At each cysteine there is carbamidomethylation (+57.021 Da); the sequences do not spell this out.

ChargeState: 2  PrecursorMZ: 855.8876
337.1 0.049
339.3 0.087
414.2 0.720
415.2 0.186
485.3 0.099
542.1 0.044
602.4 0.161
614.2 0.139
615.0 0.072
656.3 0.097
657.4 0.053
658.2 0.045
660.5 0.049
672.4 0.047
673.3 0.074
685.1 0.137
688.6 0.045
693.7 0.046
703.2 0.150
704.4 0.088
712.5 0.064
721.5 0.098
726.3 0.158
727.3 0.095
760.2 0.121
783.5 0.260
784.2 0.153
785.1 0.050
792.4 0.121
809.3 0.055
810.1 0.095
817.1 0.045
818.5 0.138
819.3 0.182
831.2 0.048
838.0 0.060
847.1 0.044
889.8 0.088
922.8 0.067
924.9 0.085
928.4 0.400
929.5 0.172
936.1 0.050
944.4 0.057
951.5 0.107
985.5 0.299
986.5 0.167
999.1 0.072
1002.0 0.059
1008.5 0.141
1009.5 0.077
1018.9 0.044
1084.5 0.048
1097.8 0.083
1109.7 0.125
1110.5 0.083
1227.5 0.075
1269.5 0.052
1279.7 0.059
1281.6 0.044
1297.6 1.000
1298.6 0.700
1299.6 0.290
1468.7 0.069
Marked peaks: no ion series assigned
Candidates, best first: unidentified
Precursor neutral mass: 1709.761 Da

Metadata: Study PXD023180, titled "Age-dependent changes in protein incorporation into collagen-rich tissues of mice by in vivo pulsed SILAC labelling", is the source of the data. The sample originates from Mus musculus. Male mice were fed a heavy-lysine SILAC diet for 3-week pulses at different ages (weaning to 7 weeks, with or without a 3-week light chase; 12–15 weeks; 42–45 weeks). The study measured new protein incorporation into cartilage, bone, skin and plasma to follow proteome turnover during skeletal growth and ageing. Peptides were produced with trypsin as the protease. Fragmentation type: CID. The fragment scans are low resolution (about ±0.5 m/z).